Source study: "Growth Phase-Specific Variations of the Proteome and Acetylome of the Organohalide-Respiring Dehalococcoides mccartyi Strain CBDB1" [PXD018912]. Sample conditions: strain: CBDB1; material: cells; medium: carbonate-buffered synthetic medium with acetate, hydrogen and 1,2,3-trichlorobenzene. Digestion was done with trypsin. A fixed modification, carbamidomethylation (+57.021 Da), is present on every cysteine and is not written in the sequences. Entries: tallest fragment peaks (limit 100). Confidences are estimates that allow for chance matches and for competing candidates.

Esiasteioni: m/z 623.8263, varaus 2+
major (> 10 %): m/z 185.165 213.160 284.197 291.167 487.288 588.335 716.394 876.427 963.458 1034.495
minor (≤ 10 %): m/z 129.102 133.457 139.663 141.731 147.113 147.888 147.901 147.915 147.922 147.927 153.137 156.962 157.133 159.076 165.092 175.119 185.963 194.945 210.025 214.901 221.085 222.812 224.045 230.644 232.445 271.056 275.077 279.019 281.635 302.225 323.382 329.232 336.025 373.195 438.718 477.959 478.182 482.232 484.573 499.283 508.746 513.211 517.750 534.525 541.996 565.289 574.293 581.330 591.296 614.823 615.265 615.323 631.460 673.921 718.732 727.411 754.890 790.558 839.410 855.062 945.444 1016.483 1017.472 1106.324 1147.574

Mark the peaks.
- y1-H2O, 129.102
- y1, 147.113
- internal AS, 159.076
- a2, 185.165
- b2, 213.160
- b3, 284.197
- y3, 291.167
- y8++, 438.718
- y9++, 482.232
- y5, 487.288
- y10-H2O++, 508.746
- y10++, 517.750
- y11-H2O++, 565.289
- y11++, 574.293
- y6, 588.335
- p-H2O++, 614.823
- p-H2O++ M+1, 615.323
- y7, 716.394
- b8-H2O, 839.410
- y8, 876.427
- y9-H2O, 945.444
- y9, 963.458
- y10-H2O, 1016.483
- y10-NH3, 1017.472
- y10, 1034.495
- y11, 1147.574

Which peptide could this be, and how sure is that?
VLASCQTPVGSK - secure

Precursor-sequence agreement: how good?
With a calculated m/z of 623.8266, the error comes to -0.5 ppm.

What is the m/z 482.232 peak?
That peak, m/z 482.232, is y9++: the last 9 residues (SCQTPVGSK), charge 2+.